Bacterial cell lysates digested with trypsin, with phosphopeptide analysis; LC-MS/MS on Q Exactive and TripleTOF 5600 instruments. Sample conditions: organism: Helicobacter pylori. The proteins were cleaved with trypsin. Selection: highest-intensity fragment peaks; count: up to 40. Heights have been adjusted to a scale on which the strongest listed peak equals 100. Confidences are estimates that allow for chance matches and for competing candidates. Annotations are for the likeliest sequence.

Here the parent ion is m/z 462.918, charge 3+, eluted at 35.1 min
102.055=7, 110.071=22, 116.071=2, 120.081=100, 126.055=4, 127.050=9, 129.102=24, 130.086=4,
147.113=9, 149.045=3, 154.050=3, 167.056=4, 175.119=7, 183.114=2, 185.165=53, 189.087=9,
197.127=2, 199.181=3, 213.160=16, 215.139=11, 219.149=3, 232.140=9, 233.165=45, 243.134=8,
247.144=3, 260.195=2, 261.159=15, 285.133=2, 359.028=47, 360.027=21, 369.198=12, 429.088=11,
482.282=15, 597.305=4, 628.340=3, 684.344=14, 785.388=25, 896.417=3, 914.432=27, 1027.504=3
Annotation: y1 = 175.12, y2 = 232.14, y3 = 369.20, y4 = 482.28, y5 = 597.31, y6 = 684.34, y7 = 785.39, y8 = 914.43, y9 = 1027.50, b2 = 213.16, y8-H2O = 896.42, a2 = 185.17, internal TS = 189.09, internal LE-CO = 215.14, internal VF-CO = 219.15, internal FL-CO = 233.17, internal LE = 243.13, internal VF = 247.14, internal FL = 261.16, immonium E = 102.06, immonium H = 110.07, immonium F = 120.08
Top hit: IVFLETSDIHGR
How sure: 0.99
Mods: none
Elemental formula: C62H99N17O19
Theoretical neutral mass: 1385.7303 Da
Intensity explained: 73%
Order taken from the database: I1-V2